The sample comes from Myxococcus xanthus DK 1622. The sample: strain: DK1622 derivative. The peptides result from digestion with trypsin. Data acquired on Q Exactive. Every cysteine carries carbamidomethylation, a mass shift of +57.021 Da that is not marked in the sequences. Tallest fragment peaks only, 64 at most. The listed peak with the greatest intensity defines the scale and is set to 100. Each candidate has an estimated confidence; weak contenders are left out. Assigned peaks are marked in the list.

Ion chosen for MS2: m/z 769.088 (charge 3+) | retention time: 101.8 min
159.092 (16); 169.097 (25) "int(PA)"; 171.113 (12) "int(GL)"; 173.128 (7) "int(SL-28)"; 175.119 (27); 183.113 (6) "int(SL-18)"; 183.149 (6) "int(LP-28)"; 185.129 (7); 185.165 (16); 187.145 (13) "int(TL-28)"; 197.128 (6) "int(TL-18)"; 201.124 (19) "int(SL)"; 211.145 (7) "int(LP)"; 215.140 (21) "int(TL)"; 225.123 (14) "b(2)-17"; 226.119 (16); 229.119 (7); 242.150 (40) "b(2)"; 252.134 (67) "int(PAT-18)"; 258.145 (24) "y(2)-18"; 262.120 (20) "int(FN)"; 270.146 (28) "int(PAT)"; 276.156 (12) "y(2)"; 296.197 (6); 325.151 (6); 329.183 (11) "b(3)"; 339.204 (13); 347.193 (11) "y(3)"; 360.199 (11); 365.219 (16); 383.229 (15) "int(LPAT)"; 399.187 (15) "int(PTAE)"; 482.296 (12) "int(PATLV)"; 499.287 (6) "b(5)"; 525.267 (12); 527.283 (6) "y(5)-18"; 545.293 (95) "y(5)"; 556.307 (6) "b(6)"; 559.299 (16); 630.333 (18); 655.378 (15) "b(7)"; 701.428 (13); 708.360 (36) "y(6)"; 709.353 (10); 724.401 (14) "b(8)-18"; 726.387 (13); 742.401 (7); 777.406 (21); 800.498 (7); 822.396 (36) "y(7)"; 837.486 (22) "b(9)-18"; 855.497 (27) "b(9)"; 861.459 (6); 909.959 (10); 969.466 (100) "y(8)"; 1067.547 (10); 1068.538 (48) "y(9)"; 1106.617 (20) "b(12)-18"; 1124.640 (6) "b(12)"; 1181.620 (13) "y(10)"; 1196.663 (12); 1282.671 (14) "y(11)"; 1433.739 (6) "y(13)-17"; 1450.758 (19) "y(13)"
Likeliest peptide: LQSGLGVSLPATLVFNYPTAEK [secure, 99%]
Elemental formula: C106H169N25O32 | Monoisotopic mass: 2304.2365 Da | Bond coverage: 15 of 21 | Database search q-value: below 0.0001 | Neutral mass: 2304.242 Da | Stretches of unproven order: L1-Q2, G4-L5, S8-L9, P10-A11, P18-T19, E21-K22